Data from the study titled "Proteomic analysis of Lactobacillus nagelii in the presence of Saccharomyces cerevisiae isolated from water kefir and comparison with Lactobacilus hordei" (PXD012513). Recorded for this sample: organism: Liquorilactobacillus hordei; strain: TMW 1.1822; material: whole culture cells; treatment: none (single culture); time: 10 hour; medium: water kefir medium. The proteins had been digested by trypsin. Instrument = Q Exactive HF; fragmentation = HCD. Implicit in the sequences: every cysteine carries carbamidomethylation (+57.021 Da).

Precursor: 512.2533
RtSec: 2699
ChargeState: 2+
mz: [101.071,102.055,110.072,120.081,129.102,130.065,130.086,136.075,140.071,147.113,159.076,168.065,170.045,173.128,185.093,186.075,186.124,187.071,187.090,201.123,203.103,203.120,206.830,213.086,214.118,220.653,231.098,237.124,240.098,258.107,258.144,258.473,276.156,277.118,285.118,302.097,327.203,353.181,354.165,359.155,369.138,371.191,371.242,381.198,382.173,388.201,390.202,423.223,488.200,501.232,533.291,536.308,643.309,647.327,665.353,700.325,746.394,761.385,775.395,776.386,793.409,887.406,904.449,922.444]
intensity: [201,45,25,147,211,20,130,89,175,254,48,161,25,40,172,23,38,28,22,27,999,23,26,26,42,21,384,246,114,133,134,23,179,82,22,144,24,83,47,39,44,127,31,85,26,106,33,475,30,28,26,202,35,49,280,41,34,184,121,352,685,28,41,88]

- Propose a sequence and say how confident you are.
  TEQEIFEK
Confidence in the match: confident
Next best: n/a

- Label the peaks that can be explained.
  203.103 a2, 793.409 y6, 423.223 y3, 231.098 b2, 776.386 y6-17, 665.353 y5, 147.113 y1, 129.102 y1-18, 536.308 y4, 101.071 Q immonium, 276.156 y2, 120.081 F immonium, 258.144 y2-18, 258.107 internal EQ, 130.086 y1-17, 371.191 internal QEI, 775.395 y6-18, 240.098 internal EQ-18, 388.201 y6-18(2+), 922.444 y7, 353.181 internal QEI-18, 277.118 internal FE, 102.055 E immonium, 904.449 y7-18, 359.155 b3, 390.202 internal EIF, 488.200 b4, 213.086 b2-18

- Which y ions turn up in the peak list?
  y1, y2, y3, y4, y5, y6 and y7.

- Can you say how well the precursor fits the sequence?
  Theoretical m/z = 512.2533, thus error = 0.0 ppm.